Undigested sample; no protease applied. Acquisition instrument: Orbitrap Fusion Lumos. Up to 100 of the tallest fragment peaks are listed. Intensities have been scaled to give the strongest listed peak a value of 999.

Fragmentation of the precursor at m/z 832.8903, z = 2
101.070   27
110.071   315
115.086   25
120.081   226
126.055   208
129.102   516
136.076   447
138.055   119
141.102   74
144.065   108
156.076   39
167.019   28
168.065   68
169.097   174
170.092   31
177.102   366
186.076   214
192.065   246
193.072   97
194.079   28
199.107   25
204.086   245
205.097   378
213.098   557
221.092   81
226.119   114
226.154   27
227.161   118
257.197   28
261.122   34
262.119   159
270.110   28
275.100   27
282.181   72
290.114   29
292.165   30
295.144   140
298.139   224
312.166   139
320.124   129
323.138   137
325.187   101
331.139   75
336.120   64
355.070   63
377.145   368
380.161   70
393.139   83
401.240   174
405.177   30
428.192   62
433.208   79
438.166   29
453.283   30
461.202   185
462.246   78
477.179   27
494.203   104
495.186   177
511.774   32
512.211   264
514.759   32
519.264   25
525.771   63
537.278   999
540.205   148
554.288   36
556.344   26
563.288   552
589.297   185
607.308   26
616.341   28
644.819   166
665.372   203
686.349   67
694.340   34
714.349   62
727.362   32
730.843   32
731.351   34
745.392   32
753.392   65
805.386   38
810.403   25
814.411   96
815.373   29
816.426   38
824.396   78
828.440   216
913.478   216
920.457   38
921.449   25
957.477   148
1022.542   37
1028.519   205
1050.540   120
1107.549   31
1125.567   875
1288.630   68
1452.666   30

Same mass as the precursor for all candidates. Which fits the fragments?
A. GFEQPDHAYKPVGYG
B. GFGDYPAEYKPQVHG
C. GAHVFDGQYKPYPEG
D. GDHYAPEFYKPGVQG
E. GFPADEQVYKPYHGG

Candidate B, GFGDYPAEYKPQVHG. Matched fragment ions of the b and y series: 2 for A, 18 for B, 1 for C, 1 for D and 4 for E.

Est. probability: 99%
Assignments:
  101.07 imm(Q)
  110.07 imm(H)
  120.08 imm(F)
  136.08 imm(Y)
  141.10 PA-CO internal
  169.10 PA internal
  177.10 a2+
  205.10 b2+
  213.10 y2+
  226.12 PQ internal
  226.15 KP internal
  261.12 YP internal
  262.12 b3+
  292.17 YK internal
  298.14 PAE internal
  312.17 y3+
  320.12 FGD internal
  325.19 PQV internal
  336.12 GDY internal
  377.15 b4+
  453.28 KPQV internal
  461.20 YPAE internal
  462.25 PQVH internal
  512.21 a5+
  514.76 y9++
  537.28 y5+
  540.21 b5+
  554.29 y10-H2O++
  563.29 y10++
  589.30 PAEYK internal
  644.82 y11++
  665.37 y6+
  686.35 PAEYKP internal
  730.84 y13++
  731.35 y13++ M+1
  828.44 y7+
  957.48 y8+
  1028.52 y9+
  1107.55 y10-H2O+
  1125.57 y10+
  1288.63 y11+
  1452.67 b13+